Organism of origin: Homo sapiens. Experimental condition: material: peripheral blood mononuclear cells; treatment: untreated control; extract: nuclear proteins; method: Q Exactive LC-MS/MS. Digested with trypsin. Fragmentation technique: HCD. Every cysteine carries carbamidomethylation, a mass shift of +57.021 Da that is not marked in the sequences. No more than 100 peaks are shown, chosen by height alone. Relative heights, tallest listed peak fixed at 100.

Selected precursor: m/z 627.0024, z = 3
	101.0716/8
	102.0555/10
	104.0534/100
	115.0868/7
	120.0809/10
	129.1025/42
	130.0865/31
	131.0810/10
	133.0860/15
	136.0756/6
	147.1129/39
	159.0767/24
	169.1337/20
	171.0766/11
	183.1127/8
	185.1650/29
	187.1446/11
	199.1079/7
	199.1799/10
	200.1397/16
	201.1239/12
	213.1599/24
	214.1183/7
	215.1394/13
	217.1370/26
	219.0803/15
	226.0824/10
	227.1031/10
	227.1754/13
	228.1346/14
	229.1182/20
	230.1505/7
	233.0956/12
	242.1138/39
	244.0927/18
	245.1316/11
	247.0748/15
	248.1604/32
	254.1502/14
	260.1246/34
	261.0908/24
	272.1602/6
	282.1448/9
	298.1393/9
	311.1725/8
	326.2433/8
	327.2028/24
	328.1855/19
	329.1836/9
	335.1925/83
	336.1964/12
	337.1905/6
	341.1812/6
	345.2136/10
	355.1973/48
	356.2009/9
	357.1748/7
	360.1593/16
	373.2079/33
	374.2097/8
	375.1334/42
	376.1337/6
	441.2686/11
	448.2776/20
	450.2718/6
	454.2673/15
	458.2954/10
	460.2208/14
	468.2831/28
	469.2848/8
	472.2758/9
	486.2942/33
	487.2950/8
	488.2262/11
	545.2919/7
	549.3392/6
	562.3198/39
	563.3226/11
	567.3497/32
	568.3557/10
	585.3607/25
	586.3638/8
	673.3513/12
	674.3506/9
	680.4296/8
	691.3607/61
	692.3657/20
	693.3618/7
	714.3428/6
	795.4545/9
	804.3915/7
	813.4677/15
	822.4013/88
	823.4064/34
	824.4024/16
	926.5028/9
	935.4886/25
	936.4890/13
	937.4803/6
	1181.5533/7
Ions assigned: 147.1129: y1+; 248.1604: y2+; 335.1925: y3+; 448.2776: y4+; 562.3198: y5+; 691.3607: y6+; 822.4013: y7+; 935.4886: y8+; 1181.5533: y10+; 159.0767: b2+; 260.1246: b3+; 373.2079: b4+; 486.2942: b5+; 585.3607: b6+; 813.4677: b8+; 129.1025: y1-H2O+; 130.0865: y1-NH3+; 230.1505: y2-H2O+; 545.2919: y5-NH3+; 673.3513: y6-H2O+; 804.3915: y7-H2O+; 242.1138: b3-H2O+; 355.1973: b4-H2O+; 468.2831: b5-H2O+; 567.3497: b6-H2O+; 680.4296: b7-H2O+; 795.4545: b8-H2O+; 926.5028: b9-H2O+; 131.0810: a2+; 345.2136: a4+; 458.2954: a5+; 183.1127: internal IS-H2O; 185.1650: internal IV-CO; 187.1446: internal TI-CO; 199.1799: internal II-CO; 200.1397: internal NI-CO; 201.1239: internal IS; 213.1599: internal IV; 215.1394: internal TI; 217.1370: internal ML-CO; 219.0803: internal DM-CO; 226.0824: internal EN-H2O; 227.1754: internal II; 228.1346: internal NI; 229.1182: internal ID; 233.0956: internal ME-CO; 244.0927: internal EN; 245.1316: internal ML; 247.0748: internal DM; 254.1502: internal GTI-H2O; 261.0908: internal ME; 272.1602: internal GTI; 326.2433: internal IIV; 328.1855: internal VID; 357.1748: internal ENI; 360.1593: internal IDM; 375.1334: internal MEN; 441.2686: internal IVID; 102.0555: imm(E); 104.0534: imm(M); 336.1964: y3+ M+1; 356.2009: b4-H2O+ M+1; 374.2097: b4+ M+1; 376.1337: internal MEN M+1; 469.2848: b5-H2O+ M+1; 487.2950: b5+ M+1; 563.3226: y5+ M+1; 568.3557: b6-H2O+ M+1; 586.3638: b6+ M+1; 674.3506: y6-H2O+ M+1; 692.3657: y6+ M+1; 823.4064: y7+ M+1; 824.4024: y7+ M+2; 936.4890: y8+ M+1
Likeliest peptide: TGTIIVIDMLMENISTK (confidence 0.99)
Cleavages seen: 15 of 16
Protein match: Tyrosine-protein phosphatase non-receptor type 6 (PTPN6, P29350)
Position in protein: 460-476
Measured neutral mass: 1877.985 Da